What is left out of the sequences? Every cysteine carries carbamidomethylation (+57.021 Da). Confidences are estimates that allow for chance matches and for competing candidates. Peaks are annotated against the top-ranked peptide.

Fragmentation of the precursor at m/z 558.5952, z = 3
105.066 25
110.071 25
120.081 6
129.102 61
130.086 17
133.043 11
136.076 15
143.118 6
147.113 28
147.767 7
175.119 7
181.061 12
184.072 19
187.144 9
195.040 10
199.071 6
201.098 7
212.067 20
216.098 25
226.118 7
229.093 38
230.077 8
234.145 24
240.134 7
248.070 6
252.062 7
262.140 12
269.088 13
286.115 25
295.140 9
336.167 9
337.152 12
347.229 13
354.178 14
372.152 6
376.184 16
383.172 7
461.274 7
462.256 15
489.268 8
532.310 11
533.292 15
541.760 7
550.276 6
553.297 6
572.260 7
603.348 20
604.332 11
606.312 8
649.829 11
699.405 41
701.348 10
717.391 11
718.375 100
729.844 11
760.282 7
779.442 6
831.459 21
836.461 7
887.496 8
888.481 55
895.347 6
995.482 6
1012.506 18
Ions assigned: 147.113 y1 +K; 262.140 y2 +D; 376.184 y3 +N; 489.268 y4 +I; 699.405 y6 +PL; 836.461 y7 +H; 606.312 y10^2 +FNN; 649.829 y11^2 +S; 729.844 y12^2 +C; 216.098 b2 +SQ; 129.102 y1-18; 130.086 y1-17; 199.071 b2-17; 553.297 int PLIND; 110.071 immonium H; 120.081 immonium F; 133.043 immonium C(cam)
Plausible peptides:
  SQCSFNNHPLINDK | almost certain
Modified residues: only the fixed ones
Calculated mass: 1672.7628 Da
Precursor error: +0.6 ppm
Matched intensity: 30%
Bond coverage: 9 of 13
Measured neutral mass: 1672.764 Da

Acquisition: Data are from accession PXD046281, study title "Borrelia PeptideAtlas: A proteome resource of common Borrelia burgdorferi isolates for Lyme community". The sample is from Borreliella burgdorferi. Conditions of this sample: run type: fraction series; strain: B31-5A4; extract: total proteome, high pH reversed-phase fractionation; fraction: fraction 1.